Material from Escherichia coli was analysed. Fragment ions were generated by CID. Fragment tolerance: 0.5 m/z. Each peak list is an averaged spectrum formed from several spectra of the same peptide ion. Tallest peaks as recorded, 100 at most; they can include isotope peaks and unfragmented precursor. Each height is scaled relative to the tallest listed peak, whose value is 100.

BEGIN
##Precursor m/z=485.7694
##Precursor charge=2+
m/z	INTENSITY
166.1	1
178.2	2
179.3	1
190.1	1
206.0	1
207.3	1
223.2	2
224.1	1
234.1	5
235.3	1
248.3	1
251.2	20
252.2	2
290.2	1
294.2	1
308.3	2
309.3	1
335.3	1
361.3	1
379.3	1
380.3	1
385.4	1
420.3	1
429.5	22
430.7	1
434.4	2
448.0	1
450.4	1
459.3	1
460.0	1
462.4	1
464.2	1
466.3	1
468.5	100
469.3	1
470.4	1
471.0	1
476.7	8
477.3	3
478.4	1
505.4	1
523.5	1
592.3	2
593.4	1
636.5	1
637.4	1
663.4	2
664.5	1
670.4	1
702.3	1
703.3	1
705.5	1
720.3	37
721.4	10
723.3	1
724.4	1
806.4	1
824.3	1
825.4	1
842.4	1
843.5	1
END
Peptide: LHGASGLSTK 99%
PTMs: none
Molecular formula: C41H71N13O14
Calculated monoisotopic mass: 969.5243 Da
Intensity explained: 41%
Protein: D-tagatose-1,6-bisphosphate aldolase subunit GatY (gatY, P0C8J6)
Protein positions: 207-216
Stretches of unproven order: G3-K10
Matched peaks:
y8: 720.3
y9(2+): 429.5
b2: 251.2
y8 M+1: 721.4
parent-H2O(2+): 476.7